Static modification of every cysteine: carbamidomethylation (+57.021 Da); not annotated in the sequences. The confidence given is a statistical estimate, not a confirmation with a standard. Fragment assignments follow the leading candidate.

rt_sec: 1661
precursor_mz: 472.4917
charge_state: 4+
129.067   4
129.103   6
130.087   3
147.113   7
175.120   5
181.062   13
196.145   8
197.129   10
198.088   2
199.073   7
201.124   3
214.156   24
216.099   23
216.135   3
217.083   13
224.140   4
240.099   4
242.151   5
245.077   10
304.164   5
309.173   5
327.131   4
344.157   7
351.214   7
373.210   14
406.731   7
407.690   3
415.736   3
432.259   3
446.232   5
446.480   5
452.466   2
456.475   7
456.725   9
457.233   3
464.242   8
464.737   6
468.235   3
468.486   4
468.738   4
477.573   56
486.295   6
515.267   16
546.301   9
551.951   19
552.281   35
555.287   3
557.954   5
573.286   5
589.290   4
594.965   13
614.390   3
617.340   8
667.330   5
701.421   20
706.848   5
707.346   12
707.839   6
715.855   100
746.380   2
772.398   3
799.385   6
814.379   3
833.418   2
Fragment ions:
- 175.120: y1 +R
- 304.164: y2 +E
- 432.259: y3 +K
- 546.301: y4 +N
- 617.340: y5 +A
- 309.173: y5++
- 746.380: y6 +E
- 833.418: y7 +S
- 667.330: y11++
- 715.855: y12++ +P
- 477.573: y12+++
- 772.398: y13++ +I
- 515.267: y13+++
- 557.954: y14+++ +Q
- 216.099: b2 +SQ
- 344.157: b3 +Q
- 706.848: y12-H2O++
- 707.346: y12-NH3++
- 198.088: b2-H2O
- 199.073: b2-NH3
- 327.131: b3-NH3
- 468.235: prec-NH3++++
- 214.156: int(QI-CO)
- 217.083: int(SE)
- 242.151: int(QI)
- 468.486: prec-NH3++++ M+1
- 468.738: prec-NH3++++ M+2
Candidates:
#1 SQQIPNRETSEANKER 99%
Chemical formula: C75H127N27O30
Matched intensity: 55%
Bond coverage: 11 of 15
Protein match: Probable methyltransferase-like protein 25 (METTL25, Q8N6Q8)
Protein positions: 328-343
Species: Homo sapiens
Observed mass: 1885.938 Da
Stretches of unproven order: S1-Q2, N6-T9

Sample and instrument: Sample origin: Homo sapiens. The peptide ions were fragmented by HCD.